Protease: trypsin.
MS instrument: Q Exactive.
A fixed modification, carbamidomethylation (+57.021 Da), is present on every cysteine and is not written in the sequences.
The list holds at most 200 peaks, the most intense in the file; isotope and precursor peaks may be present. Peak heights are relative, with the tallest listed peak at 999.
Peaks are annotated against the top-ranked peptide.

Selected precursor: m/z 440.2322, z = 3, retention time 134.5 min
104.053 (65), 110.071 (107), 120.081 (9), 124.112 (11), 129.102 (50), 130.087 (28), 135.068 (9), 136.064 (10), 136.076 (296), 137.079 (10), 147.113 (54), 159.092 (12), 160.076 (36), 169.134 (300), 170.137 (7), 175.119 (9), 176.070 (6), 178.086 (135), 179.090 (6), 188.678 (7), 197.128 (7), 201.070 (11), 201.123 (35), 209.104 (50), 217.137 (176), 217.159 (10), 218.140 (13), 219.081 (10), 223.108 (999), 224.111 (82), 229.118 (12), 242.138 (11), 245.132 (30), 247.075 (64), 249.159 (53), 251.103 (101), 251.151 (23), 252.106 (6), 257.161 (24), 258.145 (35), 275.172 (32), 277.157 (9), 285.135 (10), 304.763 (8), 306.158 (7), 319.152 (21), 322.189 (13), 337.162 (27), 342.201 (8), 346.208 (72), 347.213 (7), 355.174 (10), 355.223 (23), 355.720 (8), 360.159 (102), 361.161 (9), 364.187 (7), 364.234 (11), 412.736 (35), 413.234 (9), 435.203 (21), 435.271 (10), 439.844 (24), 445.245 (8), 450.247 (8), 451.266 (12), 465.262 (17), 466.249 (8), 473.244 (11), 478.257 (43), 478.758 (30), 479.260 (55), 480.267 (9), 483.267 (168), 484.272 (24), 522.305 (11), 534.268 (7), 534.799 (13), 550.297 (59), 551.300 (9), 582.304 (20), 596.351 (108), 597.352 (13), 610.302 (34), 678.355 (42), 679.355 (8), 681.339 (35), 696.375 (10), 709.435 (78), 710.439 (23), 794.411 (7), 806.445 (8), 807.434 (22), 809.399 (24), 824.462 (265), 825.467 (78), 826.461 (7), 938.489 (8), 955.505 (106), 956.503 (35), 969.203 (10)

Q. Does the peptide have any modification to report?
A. None.

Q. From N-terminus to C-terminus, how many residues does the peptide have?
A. 11 residues in total.

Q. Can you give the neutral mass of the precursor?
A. Subtract 1.00728 from the m/z and multiply the result by 3: 1317.675 Da.

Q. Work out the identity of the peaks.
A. 147.113 y1+ +K | 275.172 y2+ +Q | 346.208 y3+ +A | 483.267 y4+ +H | 242.138 y4++ | 596.351 y5+ +L | 709.435 y6+ +L | 355.223 y6++ | 824.462 y7+ +D | 412.736 y7++ | 955.505 y8+ +M | 478.257 y8++ | 534.799 y9++ +L | 251.103 b2+ +SY | 364.187 b3+ +L | 129.102 y1-H2O+ | 130.087 y1-NH3+ | 257.161 y2-H2O+ | 258.145 y2-NH3+ | 806.445 y7-H2O+ | 807.434 y7-NH3+ | 223.108 a2+ | 201.123 DL-CO internal | 209.104 HA internal | 217.137 LM-CO internal | 219.081 MD-CO internal | 229.118 DL internal | 245.132 LM internal | 247.075 MD internal | 249.159 YL-CO internal | 251.151 LH internal | 277.157 YL internal | 322.189 LHA internal | 337.162 HAQ internal | 342.201 DLL internal | 360.159 LMD internal | 364.234 LLH internal | 435.271 LLHA internal | 450.247 LHAQ internal | 473.244 LMDL internal | 479.260 DLLH internal | 104.053 imm M | 110.071 imm H | 136.076 imm Y | 137.079 imm Y 13C | 218.140 LM-CO internal 13C | 224.111 a2+ 13C | 252.106 b2+ 13C | 347.213 y3+ 13C | 361.161 LMD internal 13C | 413.234 y7++ 13C | 478.758 y8++ 13C | 480.267 DLLH internal 13C | 484.272 y4+ 13C | 597.352 y5+ 13C | 710.439 y6+ 13C | 825.467 y7+ 13C | 956.503 y8+ 13C

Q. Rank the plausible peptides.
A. SYLMDLLHAQK
P(correct): 99%
Also possible: none in contention

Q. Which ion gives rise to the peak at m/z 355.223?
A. The peak at m/z 355.223 belongs to y6++, i.e. the last 6 residues (LLHAQK), charge 2+.